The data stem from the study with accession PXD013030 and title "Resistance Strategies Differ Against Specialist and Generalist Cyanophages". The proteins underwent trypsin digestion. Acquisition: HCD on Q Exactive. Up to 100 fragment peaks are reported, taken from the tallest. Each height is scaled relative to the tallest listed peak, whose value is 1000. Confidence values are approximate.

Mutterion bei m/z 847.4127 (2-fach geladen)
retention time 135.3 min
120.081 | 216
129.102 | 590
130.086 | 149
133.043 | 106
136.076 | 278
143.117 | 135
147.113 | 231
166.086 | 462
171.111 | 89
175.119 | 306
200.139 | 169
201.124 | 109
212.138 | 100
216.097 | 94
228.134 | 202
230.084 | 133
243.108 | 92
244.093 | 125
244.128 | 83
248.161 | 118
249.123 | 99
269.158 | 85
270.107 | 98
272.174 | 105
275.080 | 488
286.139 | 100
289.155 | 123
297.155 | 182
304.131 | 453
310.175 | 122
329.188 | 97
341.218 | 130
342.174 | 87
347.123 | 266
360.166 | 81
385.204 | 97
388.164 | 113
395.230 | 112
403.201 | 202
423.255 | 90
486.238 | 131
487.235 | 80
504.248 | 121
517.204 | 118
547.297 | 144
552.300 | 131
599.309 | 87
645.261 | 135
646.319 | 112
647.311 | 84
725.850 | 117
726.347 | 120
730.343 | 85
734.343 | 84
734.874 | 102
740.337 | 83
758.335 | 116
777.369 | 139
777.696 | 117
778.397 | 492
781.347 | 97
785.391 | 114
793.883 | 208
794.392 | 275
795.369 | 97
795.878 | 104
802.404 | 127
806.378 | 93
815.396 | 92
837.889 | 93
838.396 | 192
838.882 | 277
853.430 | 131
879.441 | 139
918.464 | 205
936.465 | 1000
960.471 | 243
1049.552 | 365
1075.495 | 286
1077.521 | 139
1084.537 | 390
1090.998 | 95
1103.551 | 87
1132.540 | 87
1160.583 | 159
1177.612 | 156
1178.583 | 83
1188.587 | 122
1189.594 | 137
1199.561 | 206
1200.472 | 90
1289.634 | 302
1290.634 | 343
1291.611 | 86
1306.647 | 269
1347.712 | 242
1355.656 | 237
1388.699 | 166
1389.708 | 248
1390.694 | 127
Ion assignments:
y8: 936.47
y1-H2O: 129.10
y6: 778.40
b3: 275.08
y9: 1049.55
y11-NH3 isotope: 1290.63
y11-NH3: 1289.63
imm(Y): 136.08
prec-NH3++: 838.88
y11: 1306.65
y1: 147.11
y8-H2O: 918.46
prec-H2O++: 838.40
y10-NH3: 1160.58
y10: 1177.61
y1-NH3: 130.09
y7: 879.44
b6: 645.26
y4: 552.30
y2: 310.18
b5: 517.20
b4: 388.16
imm(C(cam)): 133.04
y3: 423.26
b7-H2O: 740.34
a4: 360.17
Putative peptide: GGC[Carbamidomethyl]IEQIGTPEELYK
Chance of being right: 90%
Elemental formula: C73H116N18O26S
Monoisotopic mass: 1692.8029 Da
Precursor error: +4.7 ppm
Matched intensity: 38%
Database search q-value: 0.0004
Observed mass: 1692.811 Da
Order taken from the database: G1-C3, P10-E11